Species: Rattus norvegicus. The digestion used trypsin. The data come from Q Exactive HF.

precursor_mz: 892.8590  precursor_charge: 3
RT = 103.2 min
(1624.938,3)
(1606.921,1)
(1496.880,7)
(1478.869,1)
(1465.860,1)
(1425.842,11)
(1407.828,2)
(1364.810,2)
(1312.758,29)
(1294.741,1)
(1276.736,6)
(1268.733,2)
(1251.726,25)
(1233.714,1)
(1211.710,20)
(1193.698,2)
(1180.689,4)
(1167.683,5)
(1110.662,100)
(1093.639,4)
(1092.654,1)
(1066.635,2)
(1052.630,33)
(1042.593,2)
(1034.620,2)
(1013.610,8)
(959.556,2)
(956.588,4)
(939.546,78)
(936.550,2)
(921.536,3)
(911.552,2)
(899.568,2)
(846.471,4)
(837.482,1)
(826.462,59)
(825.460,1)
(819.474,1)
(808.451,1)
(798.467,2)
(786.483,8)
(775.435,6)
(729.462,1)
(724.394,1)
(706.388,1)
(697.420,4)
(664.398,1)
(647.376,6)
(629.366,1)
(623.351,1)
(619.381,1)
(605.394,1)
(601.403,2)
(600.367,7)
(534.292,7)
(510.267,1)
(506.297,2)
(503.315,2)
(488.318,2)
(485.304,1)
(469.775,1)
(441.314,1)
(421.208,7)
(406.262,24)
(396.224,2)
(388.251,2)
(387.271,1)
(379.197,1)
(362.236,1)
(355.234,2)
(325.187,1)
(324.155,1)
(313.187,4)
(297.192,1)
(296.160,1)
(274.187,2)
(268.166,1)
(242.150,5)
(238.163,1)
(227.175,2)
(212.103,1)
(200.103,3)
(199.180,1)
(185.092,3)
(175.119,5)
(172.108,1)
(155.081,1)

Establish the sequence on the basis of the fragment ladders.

From precursor m/z 892.8590 and charge 3+, the neutral mass comes to 2675.555 Da.

y ladder (C-terminus first), start = water + proton (19.018):
y1 175.119: +156.101 = R
y2 274.187: +99.068 = V
y3 387.271: +113.084 = L/I
y4 488.318: +101.047 = T
y5 601.403: +113.085 = L/I
y6 729.462: +128.059 = Q
y7 786.483: +57.021 = G
y8 899.568: +113.085 = L/I
y9 956.588: +57.020 = G
y10 1013.610: +57.022 = G
y11 1110.662: +97.052 = P
y12 1211.710: +101.048 = T
y13 1312.758: +101.048 = T
y14 1425.842: +113.084 = L/I
y15 1496.880: +71.038 = A
y16 1624.938: +128.058 = Q
What is left from the last y ion to MH+: 1051.62 = a gap, not read here

b ions: N-terminus first, starting mass one proton (1.007):
b1 406.262: +405.255 = T with the terminal +304.21
b2 503.315: +97.053 = P
b3 600.367: +97.052 = P
b4 697.420: +97.053 = P
b5 826.462: +129.042 = E
b6 939.546: +113.084 = L/I
b7 1052.630: +113.084 = L/I
b8 1180.689: +128.059 = Q
b9 1251.726: +71.037 = A
b10 1364.810: +113.084 = L/I
b11 1465.860: +101.050 = T

The spectrum matches (tmtpro)-TPPPELLQALTTPGGLGQLTLVR, whose calculated mass is 2675.555 Da. Caveat: nothing in these steps tells L from I.

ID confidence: confident, 99%
Marked peaks:
155.081	internal PG
172.108	internal QA-28
175.119	y1
199.180	internal LL-28
200.103	internal QA
212.103	internal PGG
227.175	internal LL
242.150	internal LQ
274.187	y2
313.187	internal LQA
324.155	internal PPE
325.187	internal PGGL
355.234	internal LLQ
387.271	y3
406.262	b1
421.208	internal PPPE
485.304	b2-18
488.318	y4
503.315	b2
510.267	internal PGGLGQ
534.292	internal PPPEL
600.367	b3
601.403	y5
647.376	internal PPPELL
697.420	b4
729.462	y6
786.483	y7
798.467	a5
808.451	b5-18
826.462	b5
899.568	y8
911.552	a6
921.536	b6-18
939.546	b6
956.588	y9
1013.610	y10
1034.620	b7-18
1052.630	b7
1092.654	y11-18
1093.639	y11-17
1110.662	y11
1180.689	b8
1193.698	y12-18
1211.710	y12
1233.714	b9-18
1251.726	b9
1294.741	y13-18
1312.758	y13
1364.810	b10
1407.828	y14-18
1425.842	y14
1465.860	b11
1478.869	y15-18
1496.880	y15
1606.921	y16-18
1624.938	y16